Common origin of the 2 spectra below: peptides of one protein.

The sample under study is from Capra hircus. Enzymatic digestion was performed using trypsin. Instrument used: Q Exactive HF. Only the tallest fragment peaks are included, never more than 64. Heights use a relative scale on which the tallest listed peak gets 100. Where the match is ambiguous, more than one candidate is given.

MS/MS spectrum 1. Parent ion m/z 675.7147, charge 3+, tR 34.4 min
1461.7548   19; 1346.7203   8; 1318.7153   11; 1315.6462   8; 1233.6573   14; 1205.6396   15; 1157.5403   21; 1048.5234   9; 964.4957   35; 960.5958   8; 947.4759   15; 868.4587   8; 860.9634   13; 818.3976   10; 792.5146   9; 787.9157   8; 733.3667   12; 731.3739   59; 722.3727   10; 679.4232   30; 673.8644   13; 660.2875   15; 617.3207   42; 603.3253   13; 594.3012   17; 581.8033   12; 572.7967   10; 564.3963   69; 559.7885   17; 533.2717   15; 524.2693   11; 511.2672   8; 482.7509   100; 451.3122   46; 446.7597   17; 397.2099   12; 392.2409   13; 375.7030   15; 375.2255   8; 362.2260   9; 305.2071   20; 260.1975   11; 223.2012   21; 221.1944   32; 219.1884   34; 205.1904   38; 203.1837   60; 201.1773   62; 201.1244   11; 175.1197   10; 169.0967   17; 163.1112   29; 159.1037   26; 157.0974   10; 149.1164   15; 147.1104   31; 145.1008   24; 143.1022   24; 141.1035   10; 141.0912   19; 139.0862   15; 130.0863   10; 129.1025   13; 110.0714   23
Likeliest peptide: [iTRAQ8plex]-SSDRVDTPALN[Deamidated]LK[iTRAQ8plex]
Confidence: 0.99
Identified fragments: {"y1": 451.31, "y2": 564.40, "y3": 679.42, "y4": 792.51, "y6": 960.60, "b1": 392.24, "b3": 594.30, "b4++": 375.70, "b6": 964.50, "b6++": 482.75, "b7++": 533.27, "b8++": 581.80, "b9": 1233.66, "b9++": 617.32, "b10": 1346.72, "b10++": 673.86, "b11": 1461.75, "b11++": 731.37, "b12++": 787.92, "b4-NH3": 733.37, "b6-NH3": 947.48, "b7-NH3": 1048.52, "b7-H2O++": 524.27, "b8-H2O++": 572.80, "b11-H2O++": 722.37, "a9": 1205.64, "a10": 1318.72, "internal PA": 169.10}

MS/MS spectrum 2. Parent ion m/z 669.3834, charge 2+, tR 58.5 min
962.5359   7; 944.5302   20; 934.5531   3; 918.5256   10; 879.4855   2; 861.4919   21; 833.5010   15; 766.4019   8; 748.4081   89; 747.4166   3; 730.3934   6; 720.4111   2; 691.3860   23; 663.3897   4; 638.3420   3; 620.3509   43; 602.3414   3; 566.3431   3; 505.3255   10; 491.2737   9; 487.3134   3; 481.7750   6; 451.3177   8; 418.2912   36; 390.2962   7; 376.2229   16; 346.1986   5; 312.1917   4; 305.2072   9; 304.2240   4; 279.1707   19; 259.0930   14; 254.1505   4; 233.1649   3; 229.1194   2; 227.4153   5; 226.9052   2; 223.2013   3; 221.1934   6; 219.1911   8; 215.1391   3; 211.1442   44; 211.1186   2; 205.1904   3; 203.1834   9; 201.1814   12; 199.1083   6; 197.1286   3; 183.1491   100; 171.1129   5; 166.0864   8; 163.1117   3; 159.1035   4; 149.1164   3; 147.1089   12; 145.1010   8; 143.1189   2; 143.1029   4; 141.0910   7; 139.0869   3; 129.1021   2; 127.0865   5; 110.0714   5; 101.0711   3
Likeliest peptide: [iTRAQ8plex]-LSDAGITPLF
Confidence: 0.99
Identified fragments: {"y1": 166.09, "y2": 279.17, "y3": 376.22, "b1": 418.29, "b2": 505.33, "b3": 620.35, "b4": 691.39, "b5": 748.41, "b6": 861.49, "b7": 962.54, "b2-H2O": 487.31, "b3-H2O": 602.34, "b5-H2O": 730.39, "b7-H2O": 944.53, "a1": 390.30, "a4": 663.39, "a5": 720.41, "a6": 833.50, "internal GI": 171.11, "internal PL-CO": 183.15, "internal IT-H2O": 197.13, "internal TP": 199.11, "internal PL": 211.14, "internal IT": 215.14, "internal ITP": 312.19}

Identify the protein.
Collagen alpha-3(VI) chain (COL6A3, A0A452F573).